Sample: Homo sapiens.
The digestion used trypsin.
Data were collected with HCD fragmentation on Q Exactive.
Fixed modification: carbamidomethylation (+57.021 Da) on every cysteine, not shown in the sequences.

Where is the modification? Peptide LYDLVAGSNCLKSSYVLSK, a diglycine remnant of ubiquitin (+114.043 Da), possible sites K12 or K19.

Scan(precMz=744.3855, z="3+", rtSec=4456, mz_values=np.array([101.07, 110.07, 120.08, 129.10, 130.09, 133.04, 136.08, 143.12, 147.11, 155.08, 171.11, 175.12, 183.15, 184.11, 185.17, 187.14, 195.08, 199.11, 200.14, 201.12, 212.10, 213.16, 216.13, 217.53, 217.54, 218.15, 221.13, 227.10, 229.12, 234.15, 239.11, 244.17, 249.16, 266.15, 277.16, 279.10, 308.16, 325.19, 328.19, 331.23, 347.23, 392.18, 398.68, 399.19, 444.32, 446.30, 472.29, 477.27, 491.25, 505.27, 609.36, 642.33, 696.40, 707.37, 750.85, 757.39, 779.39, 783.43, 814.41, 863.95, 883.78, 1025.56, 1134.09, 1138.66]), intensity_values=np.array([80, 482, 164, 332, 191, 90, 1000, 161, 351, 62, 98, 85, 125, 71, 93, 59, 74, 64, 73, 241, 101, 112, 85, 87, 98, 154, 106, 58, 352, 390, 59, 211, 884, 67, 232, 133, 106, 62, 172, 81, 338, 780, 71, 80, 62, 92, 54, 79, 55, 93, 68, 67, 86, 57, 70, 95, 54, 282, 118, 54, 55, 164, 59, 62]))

Putting the modification on K12 matches y1 at 147.11, y2 at 234.15 and y3 at 347.23; putting it on K19 does not. K12 bears the modification, and the peptide is LYDLVAGSNCLK[+114.0429]SSYVLSK.

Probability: 99%
Ions assigned:
  129.10 y1-H2O
  130.09 y1-NH3
  133.04 immonium C(cam)
  136.08 immonium Y
  143.12 int(VA-CO)
  147.11 y1
  171.11 int(VA)
  185.17 int(LV-CO)
  201.12 int(LS)
  213.16 int(LV)
  216.13 y2-H2O
  229.12 int(DL)
  234.15 y2
  249.16 a2
  277.16 b2
  279.10 int(YD)
  328.19 int(DLV)
  347.23 y3
  392.18 b3
  446.30 y4
  477.27 a4
  491.25 int(YDLV)
  505.27 b4
  609.36 y5
  696.40 y6
  783.43 y7
  814.41 y14++
  863.95 y15++
  1025.56 y8
  1138.66 y9